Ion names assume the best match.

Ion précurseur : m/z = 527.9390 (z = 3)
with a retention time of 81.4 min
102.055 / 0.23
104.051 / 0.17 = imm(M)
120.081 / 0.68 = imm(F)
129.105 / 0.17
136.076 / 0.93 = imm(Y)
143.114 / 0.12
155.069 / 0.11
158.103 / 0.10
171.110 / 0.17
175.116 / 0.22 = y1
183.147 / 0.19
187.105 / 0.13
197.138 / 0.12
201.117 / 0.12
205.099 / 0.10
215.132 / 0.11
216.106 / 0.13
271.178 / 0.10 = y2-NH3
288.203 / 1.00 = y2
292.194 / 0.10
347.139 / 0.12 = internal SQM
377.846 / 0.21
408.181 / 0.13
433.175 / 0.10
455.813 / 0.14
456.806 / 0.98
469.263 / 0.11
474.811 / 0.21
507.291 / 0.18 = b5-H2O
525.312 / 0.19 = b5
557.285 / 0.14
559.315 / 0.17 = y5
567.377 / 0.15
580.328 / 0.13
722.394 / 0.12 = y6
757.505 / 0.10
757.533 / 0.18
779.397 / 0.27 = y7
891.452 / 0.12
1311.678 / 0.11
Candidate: VPLSQMFGYVGDLR 0.90
Modifications: none | Formula: C72H112N18O20S | Calculated monoisotopic mass: 1580.8021 Da | Error: -4.4 ppm | Taxon: Corynebacterium glutamicum | Precursor neutral mass: 1580.795 Da | Order not fixed by the main ion series: V1-Q5, M6-F7, V10-D12

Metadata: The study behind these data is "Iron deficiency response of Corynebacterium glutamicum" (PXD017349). Organism(s): Corynebacterium glutamicum ATCC 13032. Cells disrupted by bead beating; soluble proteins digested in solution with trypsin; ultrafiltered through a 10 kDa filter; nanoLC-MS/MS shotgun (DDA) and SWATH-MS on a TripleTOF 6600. Recorded for this sample: strain: ATCC 13032; genotype: wild type; material: cells; medium: glucose minimal medium; time: late exponential phase; treatment: regular iron; dose: 36 µM iron. Proteolysis was carried out with trypsin. The mass spectrometer was TripleTOF 6600.